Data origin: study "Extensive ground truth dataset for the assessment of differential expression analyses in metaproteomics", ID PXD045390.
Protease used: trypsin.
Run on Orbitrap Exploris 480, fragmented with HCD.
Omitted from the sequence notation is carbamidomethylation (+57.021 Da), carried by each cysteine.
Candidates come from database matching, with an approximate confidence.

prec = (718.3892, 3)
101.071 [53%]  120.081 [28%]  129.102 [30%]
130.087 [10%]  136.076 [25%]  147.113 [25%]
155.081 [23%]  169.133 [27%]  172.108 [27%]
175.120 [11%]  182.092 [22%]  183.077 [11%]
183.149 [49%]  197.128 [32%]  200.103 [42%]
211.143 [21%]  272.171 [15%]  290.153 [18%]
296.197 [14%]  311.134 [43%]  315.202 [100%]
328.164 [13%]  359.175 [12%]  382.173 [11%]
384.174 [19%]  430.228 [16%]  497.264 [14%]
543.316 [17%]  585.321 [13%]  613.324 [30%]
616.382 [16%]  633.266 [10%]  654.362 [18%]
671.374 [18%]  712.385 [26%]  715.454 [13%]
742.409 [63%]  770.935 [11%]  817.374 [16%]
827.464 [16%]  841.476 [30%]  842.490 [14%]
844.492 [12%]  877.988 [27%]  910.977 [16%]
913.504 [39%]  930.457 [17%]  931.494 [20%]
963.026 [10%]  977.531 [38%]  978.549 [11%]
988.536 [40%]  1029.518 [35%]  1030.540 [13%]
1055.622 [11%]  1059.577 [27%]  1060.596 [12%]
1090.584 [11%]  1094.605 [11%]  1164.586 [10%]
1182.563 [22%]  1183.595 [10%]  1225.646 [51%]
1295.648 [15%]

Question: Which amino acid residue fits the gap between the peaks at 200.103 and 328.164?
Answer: gap=128.061; residue=glutamine (Q); residue mass=128.059

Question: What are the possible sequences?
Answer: QAQATLDRVDTLVAQIDPAK [secure]

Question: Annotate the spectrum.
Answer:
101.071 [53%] [a1]  120.081 [28%] [?]  129.102 [30%] [y1-H2O]
130.087 [10%] [y1-NH3]  136.076 [25%] [?]  147.113 [25%] [y1]
155.081 [23%] [?]  169.133 [27%] [?]  172.108 [27%] [a2]
175.120 [11%] [?]  182.092 [22%] [b2-H2O]  183.077 [11%] [b2-NH3]
183.149 [49%] [?]  197.128 [32%] [?]  200.103 [42%] [b2]
211.143 [21%] [?]  272.171 [15%] [?]  290.153 [18%] [?]
296.197 [14%] [?]  311.134 [43%] [b3-NH3]  315.202 [100%] [y3]
328.164 [13%] [b3]  359.175 [12%] [?]  382.173 [11%] [b4-NH3]
384.174 [19%] [?]  430.228 [16%] [y4]  497.264 [14%] [?]
543.316 [17%] [y5]  585.321 [13%] [?]  613.324 [30%] [b6]
616.382 [16%] [?]  633.266 [10%] [?]  654.362 [18%] [?]
671.374 [18%] [y6]  712.385 [26%] [prec-H2O^3]  715.454 [13%] [?]
742.409 [63%] [y7]  770.935 [11%] [?]  817.374 [16%] [?]
827.464 [16%] [y15^2]  841.476 [30%] [y8]  842.490 [14%] [?]
844.492 [12%] [?]  877.988 [27%] [y16^2]  910.977 [16%] [b17-H2O^2]
913.504 [39%] [y17^2]  930.457 [17%] [?]  931.494 [20%] [?]
963.026 [10%] [?]  977.531 [38%] [y18^2]  978.549 [11%] [?]
988.536 [40%] [?]  1029.518 [35%] [?]  1030.540 [13%] [?]
1055.622 [11%] [y10]  1059.577 [27%] [?]  1060.596 [12%] [?]
1090.584 [11%] [?]  1094.605 [11%] [?]  1164.586 [10%] [?]
1182.563 [22%] [b11-NH3]  1183.595 [10%] [?]  1225.646 [51%] [?]
1295.648 [15%] [b12-NH3]